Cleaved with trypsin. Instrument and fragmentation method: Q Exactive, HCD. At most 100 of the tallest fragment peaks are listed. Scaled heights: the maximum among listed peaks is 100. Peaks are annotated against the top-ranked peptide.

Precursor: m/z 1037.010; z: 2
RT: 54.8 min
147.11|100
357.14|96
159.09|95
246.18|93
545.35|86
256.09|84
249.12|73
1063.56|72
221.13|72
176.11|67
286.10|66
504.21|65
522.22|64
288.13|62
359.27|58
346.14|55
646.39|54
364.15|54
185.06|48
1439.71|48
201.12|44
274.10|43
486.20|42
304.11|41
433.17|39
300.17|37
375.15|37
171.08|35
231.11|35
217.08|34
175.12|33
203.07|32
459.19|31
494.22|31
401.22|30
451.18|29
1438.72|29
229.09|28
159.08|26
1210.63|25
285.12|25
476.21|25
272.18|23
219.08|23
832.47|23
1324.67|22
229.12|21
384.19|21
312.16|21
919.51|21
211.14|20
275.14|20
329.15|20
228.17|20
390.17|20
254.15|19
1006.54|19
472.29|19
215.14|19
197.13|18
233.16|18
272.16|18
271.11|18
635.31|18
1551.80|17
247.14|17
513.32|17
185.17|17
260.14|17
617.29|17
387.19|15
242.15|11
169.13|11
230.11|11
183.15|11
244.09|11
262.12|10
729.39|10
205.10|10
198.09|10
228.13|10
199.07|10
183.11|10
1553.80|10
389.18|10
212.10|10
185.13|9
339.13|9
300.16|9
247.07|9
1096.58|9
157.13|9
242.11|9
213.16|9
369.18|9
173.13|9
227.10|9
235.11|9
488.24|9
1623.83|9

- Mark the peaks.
  y1 147.11, y2 246.18, y3 359.27, y4 545.35, y5 646.39, y6 832.47, y7 919.51, y8 1006.54, y9 1063.56, y10 1210.63, y11 1324.67, y12 1438.72, y13 1551.80, b2 249.12, b3 364.15, b4 451.18, b5 522.22, b6 635.31, y2-H2O 228.17, b2-H2O 231.11, b3-H2O 346.14, b4-H2O 433.17, b5-H2O 504.21, b6-H2O 617.29, a2 221.13, a5 494.22, internal AI-CO 157.13, internal SA 159.08, internal DS-H2O 185.06, internal AI 185.13, internal LV-CO 185.17, internal TD-H2O 199.07, internal DS 203.07, internal FG 205.10, internal LV 213.16, internal TD 217.08, internal IN 228.13, internal NN 229.09, internal SAI-H2O 254.15, internal DSA-H2O 256.09, internal WT-CO 260.14, internal NF 262.12, internal SAI 272.16, internal WL-CO 272.18, internal DSA 274.10, internal TDS-H2O 286.10, internal WT 288.13, internal WL 300.17, internal TDS 304.11, internal TDSA 375.15, internal DSAI 387.19, internal TWL 401.22, imm(W) 159.09, y12 iso1 1439.71

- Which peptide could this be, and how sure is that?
  1. FTDSAINNFGSSWTWLVK: 0.99